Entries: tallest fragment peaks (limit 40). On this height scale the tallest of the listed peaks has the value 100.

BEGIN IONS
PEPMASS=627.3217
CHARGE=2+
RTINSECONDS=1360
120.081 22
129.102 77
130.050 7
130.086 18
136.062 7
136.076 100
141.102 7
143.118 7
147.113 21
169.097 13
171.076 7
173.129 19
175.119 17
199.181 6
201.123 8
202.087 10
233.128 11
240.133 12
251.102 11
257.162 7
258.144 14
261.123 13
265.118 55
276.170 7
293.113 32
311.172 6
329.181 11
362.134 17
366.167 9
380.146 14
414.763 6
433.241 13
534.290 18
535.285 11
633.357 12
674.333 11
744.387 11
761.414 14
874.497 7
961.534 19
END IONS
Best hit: YESIQVTSAQK
Match probability: 99%
Molecular formula: C54H88N14O20; Calculated mass: 1252.6299 Da; Mass error: -0.9 ppm; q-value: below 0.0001; Species: Mus musculus; Observed mass: 1252.629 Da; Termini: one end was not made by the enzyme; Residues whose order the peaks leave open: Y1-E2, S8-Q10
Peaks accounted for: y1 = 147.113, y4 = 433.241, y5 = 534.290, y6 = 633.357, y7 = 761.414, y8 = 874.497, y9 = 961.534, b2 = 293.113, b3 = 380.146, y1-H2O = 129.102, y1-NH3 = 130.086, y2-H2O = 257.162, y2-NH3 = 258.144, y3-NH3 = 329.181, y7-NH3 = 744.387, b3-H2O = 362.134, a2 = 265.118, internal SI-CO = 173.129, internal SI = 201.123, Y immonium = 136.076

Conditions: The origin of the sample is Mus musculus. The sample: material: kidney mitochondrial membranes; genotype: wild type; health: healthy; time: age 4-5 weeks. The protease here was trypsin. Spectra were recorded on Q Exactive HF using HCD fragmentation.